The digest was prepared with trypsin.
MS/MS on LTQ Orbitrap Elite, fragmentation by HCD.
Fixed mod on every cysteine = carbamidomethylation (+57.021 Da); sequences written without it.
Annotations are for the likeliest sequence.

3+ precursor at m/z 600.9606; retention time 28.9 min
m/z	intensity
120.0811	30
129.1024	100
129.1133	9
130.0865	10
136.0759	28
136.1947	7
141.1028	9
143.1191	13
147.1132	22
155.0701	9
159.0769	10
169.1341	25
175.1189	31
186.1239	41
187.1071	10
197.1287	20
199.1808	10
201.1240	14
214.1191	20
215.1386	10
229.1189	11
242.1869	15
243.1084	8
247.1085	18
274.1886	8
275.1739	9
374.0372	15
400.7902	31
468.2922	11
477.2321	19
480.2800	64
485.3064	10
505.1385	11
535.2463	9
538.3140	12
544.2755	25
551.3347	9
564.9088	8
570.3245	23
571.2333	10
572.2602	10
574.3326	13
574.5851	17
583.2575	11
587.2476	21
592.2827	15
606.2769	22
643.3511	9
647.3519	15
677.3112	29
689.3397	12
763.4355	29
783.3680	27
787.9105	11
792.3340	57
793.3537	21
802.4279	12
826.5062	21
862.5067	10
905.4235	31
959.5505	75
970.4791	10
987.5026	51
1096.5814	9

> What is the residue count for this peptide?
Peptide length = 18 residues.

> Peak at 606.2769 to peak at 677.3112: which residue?
Taking the difference yields 71.0343, in agreement with alanine (A), residue mass 71.0371.

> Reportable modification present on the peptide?
No modification to report.

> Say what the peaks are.
y1 (147.1132); y3 (275.1739); y5 (477.2321); y6 (606.2769); y7 (677.3112); y8 (792.3340); y9 (905.4235); b2 (159.0769); b6 (587.2476); b8 (783.3680); y1-H2O (129.1024); y1-NH3 (130.0865); y2-H2O (186.1239); y2-NH3 (187.1071)

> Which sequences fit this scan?
ASNQGEPVILDAESDAGK
Conf.: near certain
Could also be: n/a

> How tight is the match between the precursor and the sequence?
Theoretical m/z = 600.9585, thus error = +3.5 ppm.

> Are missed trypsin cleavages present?
Count: 0.

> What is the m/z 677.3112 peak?
The ion y7 accounts for m/z 677.3112: the last 7 residues (AESDAGK), charge 1+.

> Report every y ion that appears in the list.
y1, y3, y5, y6, y7, y8 and y9.